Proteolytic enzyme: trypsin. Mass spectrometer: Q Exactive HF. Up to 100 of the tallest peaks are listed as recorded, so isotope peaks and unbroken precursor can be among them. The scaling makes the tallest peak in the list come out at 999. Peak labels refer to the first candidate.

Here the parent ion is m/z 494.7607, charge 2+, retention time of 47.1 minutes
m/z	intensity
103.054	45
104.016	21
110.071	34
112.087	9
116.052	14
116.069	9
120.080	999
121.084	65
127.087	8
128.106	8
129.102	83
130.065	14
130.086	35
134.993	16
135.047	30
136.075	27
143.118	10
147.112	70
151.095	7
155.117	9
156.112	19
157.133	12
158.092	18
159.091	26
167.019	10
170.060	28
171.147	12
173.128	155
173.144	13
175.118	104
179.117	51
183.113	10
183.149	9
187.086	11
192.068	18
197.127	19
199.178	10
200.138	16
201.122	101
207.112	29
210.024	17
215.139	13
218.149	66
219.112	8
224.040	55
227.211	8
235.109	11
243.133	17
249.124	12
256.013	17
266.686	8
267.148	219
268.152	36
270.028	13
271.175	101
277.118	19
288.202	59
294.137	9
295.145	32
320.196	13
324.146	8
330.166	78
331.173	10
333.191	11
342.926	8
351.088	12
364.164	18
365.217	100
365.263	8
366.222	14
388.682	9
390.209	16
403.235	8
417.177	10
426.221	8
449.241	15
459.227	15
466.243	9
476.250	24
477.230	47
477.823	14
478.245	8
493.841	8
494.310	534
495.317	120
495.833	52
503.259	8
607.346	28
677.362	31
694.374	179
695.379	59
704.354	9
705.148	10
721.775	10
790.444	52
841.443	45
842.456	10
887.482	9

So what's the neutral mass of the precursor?
Computed: 987.507 Da. Method: (m/z − 1.00728) × 2.

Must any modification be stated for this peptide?
None.

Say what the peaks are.
Imm-F 120.080
a2 267.148
y6 694.374
y2-NH3 201.122
y3 365.217
y1-H2O 129.102
internal SIE 330.166
y1 147.112
y2 218.149
Imm-F isotope 121.084
y6 isotope 695.379
y4-NH3 477.230
y7 841.443
a2 isotope 268.152
y1-NH3 130.086
b2 295.145
internal FS-CO 207.112
y5 607.346
y4-H2O 476.250
internal EF 277.118
b3-H2O 364.164
internal IE 243.133
y2-H2O 200.138
y3 isotope 366.222
internal IE-CO 215.139
internal EF-CO 249.124
internal FS 235.109
internal SIE isotope 331.173
internal FA 219.112

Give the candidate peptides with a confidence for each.
FFSIEFAK
How sure: very high
Not ruled out: none found

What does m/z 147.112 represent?
m/z 147.112 is due to y1, that is, the last residue (K), charge 1+.

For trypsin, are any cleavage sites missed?
None were missed.

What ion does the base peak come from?
Assignment for m/z 120.080: Imm-F, i.e. the immonium ion of phenylalanine.

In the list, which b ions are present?
b2.